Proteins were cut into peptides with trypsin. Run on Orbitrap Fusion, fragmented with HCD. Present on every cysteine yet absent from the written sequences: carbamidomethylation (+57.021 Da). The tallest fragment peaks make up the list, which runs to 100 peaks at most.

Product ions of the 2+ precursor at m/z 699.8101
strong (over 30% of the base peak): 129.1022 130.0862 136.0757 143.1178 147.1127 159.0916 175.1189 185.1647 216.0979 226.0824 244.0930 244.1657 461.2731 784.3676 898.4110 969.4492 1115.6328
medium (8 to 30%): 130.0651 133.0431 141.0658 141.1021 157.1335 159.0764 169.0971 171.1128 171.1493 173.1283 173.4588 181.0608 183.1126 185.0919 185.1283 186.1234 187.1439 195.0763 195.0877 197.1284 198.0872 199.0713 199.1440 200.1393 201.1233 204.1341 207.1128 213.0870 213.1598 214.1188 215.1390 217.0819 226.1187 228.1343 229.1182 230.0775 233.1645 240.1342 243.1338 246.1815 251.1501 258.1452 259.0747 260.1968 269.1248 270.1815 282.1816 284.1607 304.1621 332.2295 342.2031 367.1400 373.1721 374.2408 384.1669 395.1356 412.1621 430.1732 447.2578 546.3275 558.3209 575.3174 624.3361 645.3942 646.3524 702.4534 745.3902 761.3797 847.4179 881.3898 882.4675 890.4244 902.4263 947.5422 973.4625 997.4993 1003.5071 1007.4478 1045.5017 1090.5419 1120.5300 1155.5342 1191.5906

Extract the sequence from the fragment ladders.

A neutral mass of 1397.606 Da follows from the precursor at m/z 699.8101 with charge 2+.

y ladder, read from the C-terminal end, beginning with water plus a proton (19.018):
y1 147.1127: +128.0949 = K
y2 246.1815: +99.0688 = V
y3 374.2408: +128.0593 = Q
y4 461.2731: +87.0323 = S
y5 624.3361: +163.0630 = Y
y6 784.3676: +160.0315 = C(+57.02)
y7 898.4110: +114.0434 = N
y8 969.4492: +71.0382 = A
y9 1155.5342: +186.0850 = W
How far from the last y ion to MH+? 243.08 = a gap that may be D + Q, or E + N (this step gives no order)

b fragments, read from the N-terminus, starting with one proton (1.007):
b2 244.0930: +243.0857 = a gap that may be D + Q, or E + N, or G + W (this step gives no order)
b3 430.1732: +186.0802 = W

From these steps alone: [243.0857 Da]WANCYSQVK.

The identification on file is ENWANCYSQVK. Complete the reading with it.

Gap 243.0857 -> EN (243.086)
The whole peptide comes to 1397.603 Da, against 1397.606 measured.

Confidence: 99%
Peak labels: y1-H2O = 129.1022, y1-NH3 = 130.0862, imm C(cam) = 133.0431, imm Y = 136.0757, y1 = 147.1127, imm W = 159.0916, a2 = 216.0979, b2-H2O = 226.0824, b2 = 244.0930, y2 = 246.1815, y5-NH3^2+ = 304.1621, y3 = 374.2408, b3-H2O = 412.1621, b3 = 430.1732, y4 = 461.2731, y5 = 624.3361, y6 = 784.3676, y7-NH3 = 881.3898, y7 = 898.4110, y8 = 969.4492, y9 = 1155.5342